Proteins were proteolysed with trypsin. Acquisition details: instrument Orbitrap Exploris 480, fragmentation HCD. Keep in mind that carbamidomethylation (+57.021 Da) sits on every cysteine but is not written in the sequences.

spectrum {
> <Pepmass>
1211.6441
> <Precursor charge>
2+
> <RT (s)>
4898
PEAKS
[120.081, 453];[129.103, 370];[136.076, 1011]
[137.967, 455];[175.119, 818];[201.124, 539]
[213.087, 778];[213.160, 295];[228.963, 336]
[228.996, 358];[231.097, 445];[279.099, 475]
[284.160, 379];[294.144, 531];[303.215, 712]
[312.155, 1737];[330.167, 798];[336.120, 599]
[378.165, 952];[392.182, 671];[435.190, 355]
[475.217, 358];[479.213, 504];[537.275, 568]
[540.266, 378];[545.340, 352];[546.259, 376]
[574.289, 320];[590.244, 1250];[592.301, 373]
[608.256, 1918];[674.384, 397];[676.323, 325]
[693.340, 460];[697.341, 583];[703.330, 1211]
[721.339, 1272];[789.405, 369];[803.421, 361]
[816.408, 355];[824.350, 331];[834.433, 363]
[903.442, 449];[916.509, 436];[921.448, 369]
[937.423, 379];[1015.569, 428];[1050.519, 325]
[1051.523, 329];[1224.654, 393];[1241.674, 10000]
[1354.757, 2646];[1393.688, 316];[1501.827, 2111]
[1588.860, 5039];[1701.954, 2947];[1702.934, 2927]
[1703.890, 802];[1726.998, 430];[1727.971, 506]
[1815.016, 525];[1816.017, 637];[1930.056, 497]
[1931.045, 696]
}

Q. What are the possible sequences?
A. {"ETVYDIISFIPEVIEELEKR": "firm, 99%"}

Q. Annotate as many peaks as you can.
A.
mz,ion
1241.674,y10
1588.860,y13
1701.954,y14
1354.757,y11
1501.827,y12
608.256,b5
312.155,b3-H2O
721.339,b6
590.244,b5-H2O
703.330,b6-H2O
136.076,imm(Y)
378.165,internal VYD
175.119,y1
330.167,b3
213.087,b2-H2O
303.215,y2
1931.045,y16 M+1
392.182,internal YDI
1816.017,y15 M+1
697.341,internal PEVIEE
201.124,internal TV
1815.016,y15
479.213,internal TVYD
1930.056,y16
279.099,internal YD
120.081,imm(F)
903.442,b8-H2O
231.097,b2
916.509,y7
1015.569,y8
674.384,y5
1224.654,y10-NH3
921.448,b8
803.421,y6
475.217,b4-H2O
816.408,b7-H2O
545.340,y4
1051.523,b9-H2O M+1
1050.519,b9-H2O
213.160,internal VI

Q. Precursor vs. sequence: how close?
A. The calculated m/z comes out at 1211.6412, for an error of +2.4 ppm.

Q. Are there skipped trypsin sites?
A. The count is 1, after K19.

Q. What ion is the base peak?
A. Assignment for m/z 1241.674: y10, i.e. the last 10 residues (PEVIEELEKR), charge 1+.